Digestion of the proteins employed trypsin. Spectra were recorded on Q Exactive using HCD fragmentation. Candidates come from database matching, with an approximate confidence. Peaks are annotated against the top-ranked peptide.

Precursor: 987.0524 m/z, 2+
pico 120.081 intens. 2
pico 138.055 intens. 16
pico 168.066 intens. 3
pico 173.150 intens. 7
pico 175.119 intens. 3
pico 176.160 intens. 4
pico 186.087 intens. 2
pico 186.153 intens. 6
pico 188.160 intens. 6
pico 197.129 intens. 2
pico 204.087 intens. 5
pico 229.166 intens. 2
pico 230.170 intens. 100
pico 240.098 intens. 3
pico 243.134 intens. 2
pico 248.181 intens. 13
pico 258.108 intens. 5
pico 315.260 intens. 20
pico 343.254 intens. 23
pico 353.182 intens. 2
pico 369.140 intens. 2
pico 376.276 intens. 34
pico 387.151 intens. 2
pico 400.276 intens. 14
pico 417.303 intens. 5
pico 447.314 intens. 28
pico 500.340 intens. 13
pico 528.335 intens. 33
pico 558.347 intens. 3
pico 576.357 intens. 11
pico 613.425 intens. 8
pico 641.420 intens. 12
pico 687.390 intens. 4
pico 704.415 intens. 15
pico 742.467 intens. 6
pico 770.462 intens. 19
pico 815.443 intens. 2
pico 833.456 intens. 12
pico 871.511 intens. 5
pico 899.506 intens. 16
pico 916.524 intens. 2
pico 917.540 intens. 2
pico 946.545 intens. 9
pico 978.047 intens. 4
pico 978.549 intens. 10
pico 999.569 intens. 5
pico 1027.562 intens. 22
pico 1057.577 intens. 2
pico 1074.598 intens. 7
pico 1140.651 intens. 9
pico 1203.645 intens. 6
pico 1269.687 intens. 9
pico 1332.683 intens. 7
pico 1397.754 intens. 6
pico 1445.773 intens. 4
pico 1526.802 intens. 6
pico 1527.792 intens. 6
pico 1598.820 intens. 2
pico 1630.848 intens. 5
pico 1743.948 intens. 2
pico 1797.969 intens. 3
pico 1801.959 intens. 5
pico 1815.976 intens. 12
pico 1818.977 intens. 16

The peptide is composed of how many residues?
13 amino acid residues.

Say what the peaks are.
  186.087 int. GQ
  230.170 intact tag
  240.098 int. EQ-H2O
  243.134 int. LE
  258.108 int. EQ
  315.260 a1
  343.254 b1
  369.140 int. EEQ-H2O
  376.276 y1
  387.151 int. EEQ
  400.276 b2
  447.314 y2
  500.340 a3
  528.335 b3
  558.347 y3-H2O
  576.357 y3
  613.425 a4
  641.420 b4
  687.390 y4-NH3
  704.415 y4
  742.467 a5
  770.462 b5
  815.443 y5-H2O
  833.456 y5
  871.511 a6
  899.506 b6
  946.545 y6
  978.047 parent-H2O²⁺
  978.549 parent-NH3²⁺
  999.569 a7
  1027.562 b7
  1057.577 y7-NH3
  1074.598 y7
  1140.651 b8
  1203.645 y8
  1269.687 b9
  1332.683 y9
  1397.754 b10
  1445.773 y10
  1526.802 b11
  1630.848 y12

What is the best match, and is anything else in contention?
[TMT6plex]-IGQLEEQLEQEAK[TMT6plex] (very high)

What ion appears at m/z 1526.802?
m/z 1526.802 is assigned as b11, that is, the first 11 residues (IGQLEEQLEQE), charge 1+.